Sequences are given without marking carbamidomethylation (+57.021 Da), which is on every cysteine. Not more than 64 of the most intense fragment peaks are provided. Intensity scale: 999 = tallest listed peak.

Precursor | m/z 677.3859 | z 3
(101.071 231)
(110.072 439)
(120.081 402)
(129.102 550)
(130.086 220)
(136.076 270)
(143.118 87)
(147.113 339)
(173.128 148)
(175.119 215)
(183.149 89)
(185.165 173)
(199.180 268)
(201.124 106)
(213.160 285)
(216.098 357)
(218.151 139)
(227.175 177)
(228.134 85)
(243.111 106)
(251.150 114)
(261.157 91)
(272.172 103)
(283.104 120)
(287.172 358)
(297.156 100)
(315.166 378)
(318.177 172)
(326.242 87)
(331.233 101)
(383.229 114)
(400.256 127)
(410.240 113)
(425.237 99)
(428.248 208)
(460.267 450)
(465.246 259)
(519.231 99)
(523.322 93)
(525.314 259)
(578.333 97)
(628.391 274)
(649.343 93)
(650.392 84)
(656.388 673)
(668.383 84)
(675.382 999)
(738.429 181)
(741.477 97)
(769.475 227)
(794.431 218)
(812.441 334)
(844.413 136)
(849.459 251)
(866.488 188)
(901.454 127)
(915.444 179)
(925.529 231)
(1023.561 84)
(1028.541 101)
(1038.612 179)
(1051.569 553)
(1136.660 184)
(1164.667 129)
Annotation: y1 +K (147.11); y2 +A (218.15); y3 +I (331.23); y5 +GH (525.31); y7 +NV (738.43); y8 +Q (866.49); b4 (460.27); b6 +PV (656.39); b7 +I (769.48); b11 (1051.57); b12 +I (1164.67); y1-H2O (129.10); y1-NH3 (130.09); y2-NH3 (201.12); y8-NH3 (849.46); y8-NH3²⁺ (425.24); a6 (628.39); a7 (741.48); a12 (1136.66); internal-GGI (228.13); internal-AD[Dehydrated]GG (283.10); imm Q (101.07); imm H (110.07); imm F (120.08)
Sequence: RFGVPVIAD[Dehydrated]GGIQNVGHIAK [strong]
Mods: dehydration on D9
Calculated mass: 2029.1221 Da
Error: +6.8 ppm
Matched intensity: 46%
Bond coverage: 10 of 19
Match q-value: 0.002
Observed mass: 2029.136 Da
Residues whose order the peaks leave open: R1-V4, P5-V6, A8-G11, N14-V15, G16-H17

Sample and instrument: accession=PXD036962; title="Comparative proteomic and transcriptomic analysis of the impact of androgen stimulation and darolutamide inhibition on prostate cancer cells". The sample was sourced from Homo sapiens. The sample: strain: VCaP; material: prostate cancer cell line. Peptides were produced with trypsin as the protease. Instrument: Q Exactive Plus; fragmentation: HCD.